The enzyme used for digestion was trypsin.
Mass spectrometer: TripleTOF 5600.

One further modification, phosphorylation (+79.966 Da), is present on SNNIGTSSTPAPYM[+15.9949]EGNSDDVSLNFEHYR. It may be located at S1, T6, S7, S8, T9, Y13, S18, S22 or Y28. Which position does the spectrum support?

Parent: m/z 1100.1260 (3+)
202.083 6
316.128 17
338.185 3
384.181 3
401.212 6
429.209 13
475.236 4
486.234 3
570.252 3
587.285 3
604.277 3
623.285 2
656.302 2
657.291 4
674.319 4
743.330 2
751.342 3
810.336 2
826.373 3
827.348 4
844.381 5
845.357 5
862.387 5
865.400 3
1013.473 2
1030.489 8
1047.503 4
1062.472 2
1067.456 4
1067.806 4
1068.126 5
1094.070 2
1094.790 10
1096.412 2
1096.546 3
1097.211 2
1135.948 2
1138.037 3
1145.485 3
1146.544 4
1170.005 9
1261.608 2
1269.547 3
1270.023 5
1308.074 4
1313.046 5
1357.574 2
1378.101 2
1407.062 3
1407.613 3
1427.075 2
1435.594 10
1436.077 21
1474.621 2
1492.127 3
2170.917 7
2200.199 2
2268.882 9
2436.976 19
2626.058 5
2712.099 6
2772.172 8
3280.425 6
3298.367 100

A fit to y8 at 1145.485 and y11 at 1474.621 is obtained with S22 and not with S18. Localization to S22 is in line with y3 at 475.236, y5 at 751.342 and y6 at 865.400; localization to Y28 is not. Supporting ion data: y8 at 1145.485 and y11 at 1474.621. Fit: S22, not Y13. S22 bears the modification, and the peptide is SNNIGTSSTPAPYM[+15.9949]EGNSDDVS[+79.9663]LNFEHYR.

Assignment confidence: confident
Assigned peaks:
| m/z | ion |
|---|---|
| 338.185 | y2 |
| 475.236 | y3 |
| 604.277 | y4 |
| 751.342 | y5 |
| 865.400 | y6 |
| 1145.485 | y8 |
| 1474.621 | y11 |
| 2268.882 | y18 |
| 2436.976 | y20 |
| 1313.046 | y22++ |
| 2712.099 | y23 |
| 1407.062 | y24++ |
| 1435.594 | y25++ |
| 1492.127 | y26++ |
| 202.083 | b2 |
| 316.128 | b3 |
| 429.209 | b4 |
| 486.234 | b5 |
| 587.285 | b6 |
| 674.319 | b7 |
| 862.387 | b9 |
| 1030.489 | b11 |
| 1047.503 | y8-H3PO4 |
| 1261.608 | y10-H3PO4 |
| 2170.917 | y18-H3PO4 |
| 1170.005 | y20-H3PO4++ |
| 2772.172 | y25-H3PO4 |
| 1427.075 | y25-NH3++ |
| 570.252 | b6-NH3 |
| 656.302 | b7-H2O |
| 657.291 | b7-NH3 |
| 743.330 | b8-H2O |
| 844.381 | b9-H2O |
| 845.357 | b9-NH3 |
| 1013.473 | b11-NH3 |
| 1067.456 | precursor-H3PO4+++ |
| 3298.367 | precursor |